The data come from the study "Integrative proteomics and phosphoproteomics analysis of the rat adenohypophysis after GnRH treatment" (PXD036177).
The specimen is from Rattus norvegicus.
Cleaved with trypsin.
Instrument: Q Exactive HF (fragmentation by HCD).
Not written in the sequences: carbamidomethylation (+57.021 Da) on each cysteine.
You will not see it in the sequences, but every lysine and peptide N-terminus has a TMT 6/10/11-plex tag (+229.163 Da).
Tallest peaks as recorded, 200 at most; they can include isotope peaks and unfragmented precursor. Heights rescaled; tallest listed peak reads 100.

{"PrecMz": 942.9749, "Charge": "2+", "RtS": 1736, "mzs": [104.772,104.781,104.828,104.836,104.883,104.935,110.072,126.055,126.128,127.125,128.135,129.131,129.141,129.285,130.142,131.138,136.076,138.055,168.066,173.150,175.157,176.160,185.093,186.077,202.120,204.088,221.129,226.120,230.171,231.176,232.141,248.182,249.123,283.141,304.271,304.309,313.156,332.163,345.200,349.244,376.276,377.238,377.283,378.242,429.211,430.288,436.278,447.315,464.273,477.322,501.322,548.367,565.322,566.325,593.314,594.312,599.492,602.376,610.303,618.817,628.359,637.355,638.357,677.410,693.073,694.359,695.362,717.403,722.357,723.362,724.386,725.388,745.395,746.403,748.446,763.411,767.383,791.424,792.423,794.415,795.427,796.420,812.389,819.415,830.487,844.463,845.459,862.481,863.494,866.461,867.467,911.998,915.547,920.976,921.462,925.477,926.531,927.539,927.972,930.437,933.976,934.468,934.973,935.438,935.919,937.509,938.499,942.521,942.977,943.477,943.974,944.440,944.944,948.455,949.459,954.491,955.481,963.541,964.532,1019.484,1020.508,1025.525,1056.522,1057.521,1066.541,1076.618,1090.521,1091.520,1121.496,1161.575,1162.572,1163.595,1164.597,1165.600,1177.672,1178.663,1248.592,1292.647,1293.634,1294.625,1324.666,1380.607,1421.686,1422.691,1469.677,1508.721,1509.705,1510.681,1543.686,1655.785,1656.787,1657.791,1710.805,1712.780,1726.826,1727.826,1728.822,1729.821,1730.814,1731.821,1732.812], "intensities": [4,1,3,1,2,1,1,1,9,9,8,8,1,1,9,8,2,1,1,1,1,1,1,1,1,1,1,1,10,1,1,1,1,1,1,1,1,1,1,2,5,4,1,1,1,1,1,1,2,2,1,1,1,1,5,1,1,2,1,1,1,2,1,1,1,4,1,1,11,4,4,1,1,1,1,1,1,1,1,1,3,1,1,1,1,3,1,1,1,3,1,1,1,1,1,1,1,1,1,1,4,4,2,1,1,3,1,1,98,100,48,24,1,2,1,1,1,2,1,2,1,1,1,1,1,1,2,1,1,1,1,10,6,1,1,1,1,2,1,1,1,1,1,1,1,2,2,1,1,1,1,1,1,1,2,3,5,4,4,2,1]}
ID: FSEEPEAAASCTK
Confidence in the match: 0.99
Modifications: only the fixed ones
Chemical formula: C75[13C]8H131N17[15N]2O28S
Calculated mass: 1883.9341 Da
Intensity explained: 76%
Measured neutral mass: 1883.935 Da
Fragment assignments:
943.477 parent^2 M+1
942.977 parent^2
943.974 parent^2 M+2
722.357 b4
230.171 intact tag
1163.595 y9
126.128 reporter ion
127.125 reporter ion
130.142 reporter ion
128.135 reporter ion
131.138 reporter ion
129.131 reporter ion
1164.597 y9 M+1
593.314 b3
376.276 y1
694.359 a4
723.362 b4 M+1
377.238 b1
724.386 y4
933.976 parent-18^2
795.427 y5
866.461 y6
937.509 y7
948.455 b6
1508.721 y12
1292.647 y10
1090.521 b8
464.273 b2
477.322 y2
1019.484 b7
637.355 y3
349.244 a1
1165.600 y9 M+2
1161.575 b9
695.362 a4 M+1
949.459 b6 M+1
1091.520 b8 M+1
867.467 y6 M+1
725.388 y4 M+1
930.437 b6-18
565.322 a3
1066.541 y8
378.242 b1 M+1
1421.686 y11
594.312 b3 M+1
1248.592 b10
231.176 intact tag M+1
1162.572 b9 M+1
1422.691 y11 M+1
129.141 reporter ion
819.415 b5
566.325 a3 M+1
638.357 y3 M+1
436.278 a2